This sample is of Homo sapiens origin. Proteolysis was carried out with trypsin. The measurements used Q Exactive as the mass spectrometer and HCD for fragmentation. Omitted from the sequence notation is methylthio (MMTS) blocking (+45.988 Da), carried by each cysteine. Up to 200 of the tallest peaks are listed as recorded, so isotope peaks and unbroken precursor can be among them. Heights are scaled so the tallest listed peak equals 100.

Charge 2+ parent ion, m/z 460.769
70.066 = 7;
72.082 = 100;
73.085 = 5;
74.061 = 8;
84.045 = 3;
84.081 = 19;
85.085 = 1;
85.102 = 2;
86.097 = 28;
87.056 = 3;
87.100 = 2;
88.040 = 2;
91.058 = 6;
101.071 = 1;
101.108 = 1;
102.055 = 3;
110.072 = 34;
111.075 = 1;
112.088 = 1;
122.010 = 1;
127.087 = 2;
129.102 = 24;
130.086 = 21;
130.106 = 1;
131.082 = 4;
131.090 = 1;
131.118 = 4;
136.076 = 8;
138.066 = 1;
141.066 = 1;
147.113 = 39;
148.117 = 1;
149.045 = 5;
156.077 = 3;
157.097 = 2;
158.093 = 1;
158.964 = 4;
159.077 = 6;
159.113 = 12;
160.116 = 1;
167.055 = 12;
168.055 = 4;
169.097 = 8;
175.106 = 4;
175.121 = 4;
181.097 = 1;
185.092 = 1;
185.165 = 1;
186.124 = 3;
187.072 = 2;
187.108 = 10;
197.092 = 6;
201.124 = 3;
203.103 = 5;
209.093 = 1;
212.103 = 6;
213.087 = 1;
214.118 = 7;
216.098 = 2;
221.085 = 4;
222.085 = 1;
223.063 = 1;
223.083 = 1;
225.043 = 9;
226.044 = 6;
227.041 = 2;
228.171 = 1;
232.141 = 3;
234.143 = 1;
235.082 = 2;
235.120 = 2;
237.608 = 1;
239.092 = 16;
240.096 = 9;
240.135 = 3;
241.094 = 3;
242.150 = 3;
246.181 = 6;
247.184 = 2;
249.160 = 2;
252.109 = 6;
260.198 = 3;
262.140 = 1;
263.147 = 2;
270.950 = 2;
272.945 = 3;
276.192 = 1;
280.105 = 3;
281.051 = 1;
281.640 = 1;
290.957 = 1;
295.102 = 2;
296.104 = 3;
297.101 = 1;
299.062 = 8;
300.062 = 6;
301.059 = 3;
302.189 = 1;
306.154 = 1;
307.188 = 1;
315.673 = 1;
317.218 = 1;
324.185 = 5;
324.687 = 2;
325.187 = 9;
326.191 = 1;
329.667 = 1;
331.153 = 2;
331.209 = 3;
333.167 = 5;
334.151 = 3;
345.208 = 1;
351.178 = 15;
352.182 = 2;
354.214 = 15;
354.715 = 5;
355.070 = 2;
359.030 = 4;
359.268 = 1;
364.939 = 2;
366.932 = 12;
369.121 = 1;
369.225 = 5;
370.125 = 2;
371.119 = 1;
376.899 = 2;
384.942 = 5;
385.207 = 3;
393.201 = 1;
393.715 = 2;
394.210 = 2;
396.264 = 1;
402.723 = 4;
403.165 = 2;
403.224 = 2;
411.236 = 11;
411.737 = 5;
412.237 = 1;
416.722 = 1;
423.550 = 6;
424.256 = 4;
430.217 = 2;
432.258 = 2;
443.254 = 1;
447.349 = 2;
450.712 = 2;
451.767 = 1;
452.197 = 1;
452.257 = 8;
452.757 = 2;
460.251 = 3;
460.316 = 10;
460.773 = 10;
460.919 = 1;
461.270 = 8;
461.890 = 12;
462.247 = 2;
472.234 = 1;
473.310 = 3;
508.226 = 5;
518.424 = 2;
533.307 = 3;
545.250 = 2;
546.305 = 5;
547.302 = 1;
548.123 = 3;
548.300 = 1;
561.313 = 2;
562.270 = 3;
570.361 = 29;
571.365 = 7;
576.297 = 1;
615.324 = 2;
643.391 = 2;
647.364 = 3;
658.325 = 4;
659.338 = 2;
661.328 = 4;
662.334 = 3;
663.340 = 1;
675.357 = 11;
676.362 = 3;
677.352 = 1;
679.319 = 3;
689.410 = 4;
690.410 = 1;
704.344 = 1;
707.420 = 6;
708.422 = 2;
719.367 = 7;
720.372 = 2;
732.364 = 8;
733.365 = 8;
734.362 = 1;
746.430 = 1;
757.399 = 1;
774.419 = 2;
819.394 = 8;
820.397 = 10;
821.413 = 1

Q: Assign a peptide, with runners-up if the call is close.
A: VNHPNIVK (confidence 99%)

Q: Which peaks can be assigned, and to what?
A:
147.11	y1+
246.18	y2+
359.27	y3+
473.31	y4+
570.36	y5+
707.42	y6+
354.21	y6++
411.24	y7++
214.12	b2+
351.18	b3+
562.27	b5+
281.64	b5++
675.36	b6+
774.42	b7+
129.10	y1-H2O+
130.09	y1-NH3+
228.17	y2-H2O+
402.72	y7-NH3++
197.09	b2-NH3+
333.17	b3-H2O+
334.15	b3-NH3+
430.22	b4-H2O+
545.25	b5-NH3+
658.33	b6-NH3+
329.67	b6-NH3++
757.40	b7-NH3+
186.12	a2+
647.36	a6+
746.43	a7+
451.77	precursor-H2O++
452.26	precursor-NH3++
460.77	precursor++
212.10	internal PN
235.12	internal HP
252.11	internal NH
325.19	internal PNI
424.26	internal PNIV
462.25	internal HPNI
70.07	imm. P
72.08	imm. V
84.08	imm. K-NH3
86.10	imm. L/I
87.06	imm. N
101.11	imm. K
110.07	imm. H
73.09	imm. V isotope
85.09	imm. K-NH3 isotope
87.10	imm. L/I isotope
111.08	imm. H isotope
130.11	y1-H2O+ isotope
131.09	y1-NH3+ isotope
148.12	y1+ isotope
247.18	y2+ isotope
326.19	internal PNI isotope
352.18	b3+ isotope
354.72	y6++ isotope
403.22	y7-NH3++ isotope
411.74	y7++ isotope
412.24	y7++ 2nd isotope
452.76	precursor-NH3++ isotope
461.27	precursor++ isotope
571.37	y5+ isotope
676.36	b6+ isotope
708.42	y6+ isotope
Probably mixed in: VSADNTVGR (2+), giving b2+ 187.11, y2+ 232.14, y3+ 331.21, y4+ 432.26, y6+ 661.33, y7+ 732.36, y8+ 819.39